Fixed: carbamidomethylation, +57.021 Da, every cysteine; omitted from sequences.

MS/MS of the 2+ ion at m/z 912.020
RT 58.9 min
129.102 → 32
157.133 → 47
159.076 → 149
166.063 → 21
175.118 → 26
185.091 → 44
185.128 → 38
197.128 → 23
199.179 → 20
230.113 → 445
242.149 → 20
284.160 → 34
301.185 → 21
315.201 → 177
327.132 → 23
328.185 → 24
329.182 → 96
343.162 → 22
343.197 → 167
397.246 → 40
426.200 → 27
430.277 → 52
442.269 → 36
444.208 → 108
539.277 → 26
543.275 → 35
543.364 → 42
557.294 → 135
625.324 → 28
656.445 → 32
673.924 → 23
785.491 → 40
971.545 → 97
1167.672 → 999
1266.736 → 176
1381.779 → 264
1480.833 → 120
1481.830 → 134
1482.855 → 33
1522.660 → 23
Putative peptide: TGAIVDVPVGEELLGRVV - 0.99
Formula: C81H139N21O26 | Calculated monoisotopic mass: 1822.0200 Da | Explained intensity: 83% | Bond coverage: 11 of 17 | Species: Homo sapiens
Fragment assignments: 1167.672 y11, 230.113 b3, 1381.779 y13, 315.201 a4, 1266.736 y12, 343.197 b4, 159.076 b2, 557.294 b6, 1481.830 y14+i, 1480.833 y14, 971.545 y9, 430.277 y4, 157.133 int AI-CO, 543.364 y5, 785.491 y7, 185.128 int AI, 442.269 b5, 656.445 y6, 539.277 b6-H2O, 328.185 int IVD, 197.128 int VP, 242.149 int GAI

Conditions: Origin (species): Homo sapiens. Recorded for this sample: material: lung tissue; clinical group: adjacent non-tumor lung; method: label-free LC-MS/MS, Q Exactive, basic reversed-phase fractionation; fraction: bRPLC fraction 11. Fragmentation: HCD.